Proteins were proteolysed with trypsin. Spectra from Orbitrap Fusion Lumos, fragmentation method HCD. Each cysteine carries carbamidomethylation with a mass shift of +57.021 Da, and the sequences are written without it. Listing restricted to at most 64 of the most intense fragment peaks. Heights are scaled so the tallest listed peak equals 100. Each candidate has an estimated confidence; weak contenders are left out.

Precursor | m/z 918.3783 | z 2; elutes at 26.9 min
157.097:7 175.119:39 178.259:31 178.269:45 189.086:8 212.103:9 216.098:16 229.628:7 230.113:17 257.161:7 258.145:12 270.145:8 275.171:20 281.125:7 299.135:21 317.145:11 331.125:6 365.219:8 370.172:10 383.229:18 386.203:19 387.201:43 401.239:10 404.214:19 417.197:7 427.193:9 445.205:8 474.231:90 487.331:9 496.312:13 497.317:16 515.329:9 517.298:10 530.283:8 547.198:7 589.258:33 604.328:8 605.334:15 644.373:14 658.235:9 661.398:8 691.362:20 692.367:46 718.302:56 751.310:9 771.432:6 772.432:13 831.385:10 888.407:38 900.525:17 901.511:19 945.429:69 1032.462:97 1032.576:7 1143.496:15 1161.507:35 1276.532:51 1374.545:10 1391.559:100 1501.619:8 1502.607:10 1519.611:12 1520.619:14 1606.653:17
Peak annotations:
y1 175.119
y3 387.201
y4 474.231
y5 589.258
y6 718.302
y7 831.385
y8 888.407
y9 945.429
y10 1032.462
y11 1161.507
y12 1276.532
y13 1391.559
y14 1519.611
y15 1606.653
b3 230.113
b4 317.145
b5 445.205
y3-NH3 370.172
y11-H2O 1143.496
y14-H2O 1501.619
y14-H2O²⁺ 751.310
b3-H2O 212.103
b4-H2O 299.135
b5-H2O 427.193
b7-NH3 658.235
int TS 189.086
int SQ 216.098
int SQD 331.125
y14 iso1 1520.619
Suggested sequence: GATSQDDESGGIEDSPDR - 0.99
Chemical formula: C70H110N22O36 | Calculated monoisotopic mass: 1834.7453 Da | Mass error: -1.8 ppm | Bond coverage: 14 of 17 | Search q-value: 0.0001 | From protein: Erythrocyte membrane protein band 4.1 like 1 (EPB41L1, A0A2I3M5V1) | Measured neutral mass: 1834.742 Da | Residues the ladder does not order: G1-T3, P16-D17